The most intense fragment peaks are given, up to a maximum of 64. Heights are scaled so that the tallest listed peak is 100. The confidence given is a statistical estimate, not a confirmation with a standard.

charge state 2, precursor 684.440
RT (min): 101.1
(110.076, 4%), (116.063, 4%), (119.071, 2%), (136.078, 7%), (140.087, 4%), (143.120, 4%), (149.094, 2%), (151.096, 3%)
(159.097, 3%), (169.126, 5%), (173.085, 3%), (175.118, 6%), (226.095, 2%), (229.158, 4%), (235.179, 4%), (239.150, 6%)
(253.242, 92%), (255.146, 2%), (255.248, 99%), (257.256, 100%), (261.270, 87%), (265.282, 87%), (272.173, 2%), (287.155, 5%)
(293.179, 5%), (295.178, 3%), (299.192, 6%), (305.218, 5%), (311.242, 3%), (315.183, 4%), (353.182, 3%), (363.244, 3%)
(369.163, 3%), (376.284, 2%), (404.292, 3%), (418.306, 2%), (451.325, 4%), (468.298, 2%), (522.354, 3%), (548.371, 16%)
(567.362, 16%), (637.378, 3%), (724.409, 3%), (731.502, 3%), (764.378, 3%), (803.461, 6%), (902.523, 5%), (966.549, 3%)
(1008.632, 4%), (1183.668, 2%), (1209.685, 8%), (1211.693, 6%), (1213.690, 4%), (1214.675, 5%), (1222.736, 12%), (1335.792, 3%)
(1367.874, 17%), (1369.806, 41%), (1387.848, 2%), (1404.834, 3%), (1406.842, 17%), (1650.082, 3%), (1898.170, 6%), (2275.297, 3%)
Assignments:
451.33 → y1
522.35 → y2
637.38 → y3
724.41 → y4
418.31 → b1
731.50 → b4
1367.87 → prec
Hits:
1. (tmtpro)-ILISDAK(tmtpro), probability 90%
Share of listed intensity explained: 5%
Backbone bonds with an ion: 5 of 6
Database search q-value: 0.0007

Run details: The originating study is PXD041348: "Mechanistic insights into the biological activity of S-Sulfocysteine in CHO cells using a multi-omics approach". The biological material was derived from Cricetulus griseus. Recorded for this sample: run type: fraction series; strain: CHO-K1 GS; material: cells; extract: tryptic peptides, high pH reversed-phase fraction; fraction: fraction 3. The proteins underwent trypsin digestion. Instrument for these spectra: timsTOF Pro.